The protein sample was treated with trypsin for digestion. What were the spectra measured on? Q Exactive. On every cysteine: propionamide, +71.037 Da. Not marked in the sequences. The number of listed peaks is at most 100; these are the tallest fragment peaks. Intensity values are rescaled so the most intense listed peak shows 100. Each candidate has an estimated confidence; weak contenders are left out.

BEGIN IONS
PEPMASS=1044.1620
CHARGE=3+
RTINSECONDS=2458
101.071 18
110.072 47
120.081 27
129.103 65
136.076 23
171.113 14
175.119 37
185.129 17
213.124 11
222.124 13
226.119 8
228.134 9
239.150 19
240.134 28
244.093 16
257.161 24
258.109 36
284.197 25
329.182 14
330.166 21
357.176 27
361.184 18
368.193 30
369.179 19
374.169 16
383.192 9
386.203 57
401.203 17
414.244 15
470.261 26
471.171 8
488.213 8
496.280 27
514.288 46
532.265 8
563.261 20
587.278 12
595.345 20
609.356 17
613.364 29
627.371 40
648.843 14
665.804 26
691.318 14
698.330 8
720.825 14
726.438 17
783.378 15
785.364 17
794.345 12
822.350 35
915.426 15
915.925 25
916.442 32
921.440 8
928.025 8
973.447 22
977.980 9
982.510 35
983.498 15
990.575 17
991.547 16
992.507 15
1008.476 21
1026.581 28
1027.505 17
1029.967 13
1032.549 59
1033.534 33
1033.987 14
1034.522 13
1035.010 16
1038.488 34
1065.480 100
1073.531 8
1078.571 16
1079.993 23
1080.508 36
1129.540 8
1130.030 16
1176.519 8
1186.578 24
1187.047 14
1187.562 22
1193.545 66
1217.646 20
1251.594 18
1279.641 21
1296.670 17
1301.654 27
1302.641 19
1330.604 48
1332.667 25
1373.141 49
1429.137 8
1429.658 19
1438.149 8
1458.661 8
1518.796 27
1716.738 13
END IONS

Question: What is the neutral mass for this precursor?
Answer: 3129.464 Da; that is (m/z − 1.00728) times 3.

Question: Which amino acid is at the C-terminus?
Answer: It is arginine (R).

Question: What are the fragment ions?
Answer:
* 175.119 = y1+ +R
* 361.184 = y3+ +GE
* 563.261 = y5+ +AM
* 691.318 = y6+ +Q
* 822.350 = y7+ +M
* 921.440 = y8+ +V
* 1008.476 = y9+ +S
* 1065.480 = y10+ +G
* 1193.545 = y11+ +Q
* 1330.604 = y12+ +H
* 665.804 = y12++
* 1458.661 = y13+ +Q
* 794.345 = y14++ +E
* 1716.738 = y15+ +E
* 915.426 = y16++ +I
* 1079.993 = y19++ +TLD
* 1129.540 = y20++ +V
* 1373.141 = y24++
* 257.161 = b2+ +KQ
* 386.203 = b3+ +E
* 1073.531 = b9+
* 1301.654 = b11+ +LD
* 1176.519 = y11-NH3+
* 720.825 = y13-H2O++
* 1429.137 = y25-NH3++
* 239.150 = b2-H2O+
* 240.134 = b2-NH3+
* 368.193 = b3-H2O+
* 369.179 = b3-NH3+
* 1038.488 = prec-NH3+++
* 330.166 = internal TLD
* 374.169 = internal EPF
* 488.213 = internal PFEN
* 101.071 = imm(Q)
* 110.072 = imm(H)
* 120.081 = imm(F)
* 915.925 = y16++ iso1

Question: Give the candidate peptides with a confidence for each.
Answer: {"KQEPFENVTLDIEEQHQGSVMQAMGER": 0.99}

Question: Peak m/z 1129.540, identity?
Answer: At m/z 1129.540: y20++, corresponding to the last 20 residues (VTLDIEEQHQGSVMQAMGER), charge 2+.